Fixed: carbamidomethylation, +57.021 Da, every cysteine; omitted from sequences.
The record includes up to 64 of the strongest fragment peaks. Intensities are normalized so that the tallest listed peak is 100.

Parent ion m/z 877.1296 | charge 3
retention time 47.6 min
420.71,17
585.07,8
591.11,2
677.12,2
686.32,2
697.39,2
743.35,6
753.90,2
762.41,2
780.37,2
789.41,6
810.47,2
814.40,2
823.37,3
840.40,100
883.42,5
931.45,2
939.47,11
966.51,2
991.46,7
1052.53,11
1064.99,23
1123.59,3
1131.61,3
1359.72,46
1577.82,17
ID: [Gln->pyro-Glu]-QKLTGSVLSSFLDFALVPGSEAHSR (90%)
Mods: cyclisation to pyroglutamate on the N-terminus
Molecular formula: C118H185N31O37
Precursor mass error: +4.6 ppm
Order not fixed by the main ion series: Q1-V7, S9-F11, L12-D13, S20-R25
Explained peaks: 686.32 (y6), 743.35 (y7), 840.40 (y8), 420.71 (y8^2), 939.47 (y9), 1052.53 (y10), 1123.59 (y11), 697.39 (b7), 810.47 (b8), 1131.61 (b11), 1359.72 (b13), 753.90 (b14^2), 1577.82 (b15), 789.41 (b15^2), 823.37 (y8-NH3), 814.40 (y15-H2O^2), 966.51 (b10-H2O)

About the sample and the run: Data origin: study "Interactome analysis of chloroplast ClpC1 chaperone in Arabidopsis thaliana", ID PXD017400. Sample source (organism): Arabidopsis thaliana. Experimental condition: material: rosette leaf, StrepTactin affinity eluate. Peptides were produced with trypsin as the protease. MS used: Q Exactive.